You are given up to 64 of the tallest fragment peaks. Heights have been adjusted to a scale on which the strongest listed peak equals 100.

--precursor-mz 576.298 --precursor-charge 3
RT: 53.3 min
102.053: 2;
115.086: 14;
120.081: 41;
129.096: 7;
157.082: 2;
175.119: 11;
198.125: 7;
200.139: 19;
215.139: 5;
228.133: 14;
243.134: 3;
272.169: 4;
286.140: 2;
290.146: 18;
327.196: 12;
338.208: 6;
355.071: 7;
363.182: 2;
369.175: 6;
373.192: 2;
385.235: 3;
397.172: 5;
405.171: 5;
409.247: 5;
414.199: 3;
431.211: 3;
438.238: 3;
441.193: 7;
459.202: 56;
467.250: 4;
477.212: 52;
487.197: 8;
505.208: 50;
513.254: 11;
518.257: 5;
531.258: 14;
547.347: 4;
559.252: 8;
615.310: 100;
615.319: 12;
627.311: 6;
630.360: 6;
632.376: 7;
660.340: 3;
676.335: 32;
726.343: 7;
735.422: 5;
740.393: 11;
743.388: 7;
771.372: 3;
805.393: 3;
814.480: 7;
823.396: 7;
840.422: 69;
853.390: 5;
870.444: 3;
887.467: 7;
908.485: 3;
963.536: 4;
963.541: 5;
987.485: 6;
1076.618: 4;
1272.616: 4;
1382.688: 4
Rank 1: NLVQN[+0.9840]GLFPQPLDDR
P(correct): 98%
Modifications: deamidation on N5
Calculated mass: 1725.8686 Da
Bonds covered: 11 of 14
Precursor neutral mass: 1725.872 Da
Order not shown by the fragments: N1-L2, N5-G6, P9-Q10
Annotation: y1 at 175.119, y2 at 290.146, y3 at 405.171, y4 at 518.257, y5 at 615.310, y7 at 840.422, y8 at 987.485, y11 at 1272.616, b2 at 228.133, b3 at 327.196, b6 at 627.311, b7 at 740.393, b8 at 887.467, y6-NH3 at 726.343, y6-H2O^2+ at 363.182, y7-NH3 at 823.396, y12-H2O at 1382.688, b4-NH3 at 438.238, b8-NH3 at 870.444, a2 at 200.139, N[+0.9840]GL internal at 286.140, QN[+0.9840]GL internal at 414.199, imm. F at 120.081

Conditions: Proteolytic enzyme: trypsin.